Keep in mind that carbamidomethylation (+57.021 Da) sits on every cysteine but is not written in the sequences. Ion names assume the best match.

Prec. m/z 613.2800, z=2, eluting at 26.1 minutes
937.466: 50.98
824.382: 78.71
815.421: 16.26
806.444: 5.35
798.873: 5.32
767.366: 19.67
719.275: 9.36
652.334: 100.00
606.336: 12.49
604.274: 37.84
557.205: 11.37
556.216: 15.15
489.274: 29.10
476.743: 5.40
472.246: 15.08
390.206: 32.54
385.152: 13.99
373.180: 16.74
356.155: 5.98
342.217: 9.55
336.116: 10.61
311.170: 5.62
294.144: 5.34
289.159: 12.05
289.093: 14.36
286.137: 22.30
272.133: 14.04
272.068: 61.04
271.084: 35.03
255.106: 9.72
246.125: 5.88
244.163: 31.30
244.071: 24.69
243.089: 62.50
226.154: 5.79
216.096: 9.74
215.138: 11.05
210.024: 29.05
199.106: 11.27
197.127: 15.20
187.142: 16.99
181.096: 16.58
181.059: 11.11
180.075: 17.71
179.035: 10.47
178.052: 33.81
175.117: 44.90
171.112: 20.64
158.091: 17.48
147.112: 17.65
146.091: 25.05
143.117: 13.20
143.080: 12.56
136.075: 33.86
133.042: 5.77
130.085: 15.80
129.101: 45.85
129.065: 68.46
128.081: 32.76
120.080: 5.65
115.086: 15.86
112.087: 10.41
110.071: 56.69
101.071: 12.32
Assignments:
175.12	y1 +R
289.16	y2 +N
390.21	y3 +T
489.27	y4 +V
652.33	y5 +Y
767.37	y6 +D
824.38	y7 +G
937.47	y8 +L
289.09	b2 +QC
158.09	y1-NH3
272.13	y2-NH3
373.18	y3-NH3
472.25	y4-NH3
271.08	b2-H2O
272.07	b2-NH3
385.15	b3-NH3
556.22	b5-H2O
719.28	b6-H2O
101.07	a1
604.27	parent-H2O(2+)
143.12	internal-LG-CO
171.11	internal-LG
216.10	internal-TN
286.14	internal-LGD
336.12	internal-GDY
112.09	imm(R-NH3)
133.04	imm(C(cam))
136.08	imm(Y)
Likeliest peptide: QCLGDYVTNR (prob. 99%)
Formula: C50H80N16O18S
Precursor mass error: -8.4 ppm
Bonds covered: 8 of 9
Protein: Pseudouridine synthase (SCO1768, Q9S232)
Protein positions: 216-225
Protein's organism: Streptomyces coelicolor
Order not fixed by the main ion series: Q1-C2

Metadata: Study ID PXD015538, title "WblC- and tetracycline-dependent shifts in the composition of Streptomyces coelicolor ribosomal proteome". The material is from Streptomyces coelicolor A3(2). Sample conditions: strain: A3(2); material: 70S ribosome fraction; genotype: wild type; treatment: untreated. Cleavage enzyme: trypsin. Mass spectrometer: Q Exactive. Fragmentation method: HCD.